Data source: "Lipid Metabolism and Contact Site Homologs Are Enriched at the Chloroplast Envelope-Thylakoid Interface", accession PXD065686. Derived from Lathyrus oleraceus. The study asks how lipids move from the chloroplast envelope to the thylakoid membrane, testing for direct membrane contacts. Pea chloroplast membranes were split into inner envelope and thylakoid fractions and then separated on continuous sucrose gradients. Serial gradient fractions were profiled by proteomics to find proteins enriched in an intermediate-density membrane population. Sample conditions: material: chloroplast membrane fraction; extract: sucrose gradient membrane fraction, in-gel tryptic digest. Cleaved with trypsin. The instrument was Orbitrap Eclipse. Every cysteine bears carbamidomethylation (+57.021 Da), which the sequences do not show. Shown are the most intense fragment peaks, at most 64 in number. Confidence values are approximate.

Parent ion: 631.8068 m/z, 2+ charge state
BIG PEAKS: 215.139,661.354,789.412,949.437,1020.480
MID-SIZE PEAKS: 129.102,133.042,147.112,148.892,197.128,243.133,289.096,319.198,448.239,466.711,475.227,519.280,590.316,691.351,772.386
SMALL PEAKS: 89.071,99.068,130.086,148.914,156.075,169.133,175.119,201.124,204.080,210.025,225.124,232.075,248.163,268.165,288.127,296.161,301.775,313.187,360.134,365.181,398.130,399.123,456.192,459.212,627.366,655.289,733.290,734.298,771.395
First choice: ELACQAAAEATK
Est. probability: 99%
Mods: only the fixed ones
Formula: C51H87N15O20S
Error: +1.4 ppm
Bonds covered: 10 of 11
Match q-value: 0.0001
Residues the ladder does not order: E1-L2
Assignments:
129.102: y1-H2O
130.086: y1-NH3
133.042: immonium C(cam)
147.112: y1
204.080: int AC-CO
215.139: a2
225.124: b2-H2O
232.075: int AC
243.133: b2
248.163: y2
289.096: int CQ
296.161: b3-H2O
319.198: y3
360.134: int ACQ
448.239: y4
456.192: b4-H2O
466.711: y9-NH3++
475.227: y9++
519.280: y5
590.316: y6
655.289: b6-H2O
661.354: y7
771.395: y8-H2O
772.386: y8-NH3
789.412: y8
949.437: y9
1020.480: y10